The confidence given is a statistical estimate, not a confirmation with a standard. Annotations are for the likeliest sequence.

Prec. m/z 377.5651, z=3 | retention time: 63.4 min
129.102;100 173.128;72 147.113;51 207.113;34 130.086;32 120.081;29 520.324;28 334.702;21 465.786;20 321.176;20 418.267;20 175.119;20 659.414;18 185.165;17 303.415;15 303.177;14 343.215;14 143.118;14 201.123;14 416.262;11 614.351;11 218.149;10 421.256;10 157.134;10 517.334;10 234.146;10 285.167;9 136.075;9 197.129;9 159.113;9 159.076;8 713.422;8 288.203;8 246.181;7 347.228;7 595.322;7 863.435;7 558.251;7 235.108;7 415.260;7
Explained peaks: 147.113 y1; 246.181 y2; 347.228 y3; 418.267 y4; 517.334 y5; 614.351 b5; 713.422 b6; 129.102 y1-H2O; 130.086 y1-NH3; 201.123 y4-NH3++
Best match: KDKELVATVK
Confidence: secure, 99%
Modified residues: none; Molecular formula: C50H91N13O16; Cleavages seen: 5 of 9; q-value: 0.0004; Precursor neutral mass: 1129.673 Da; Order taken from the database: K1-L5

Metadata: Peptides were generated by digestion with trypsin. MS/MS fragmentation: HCD.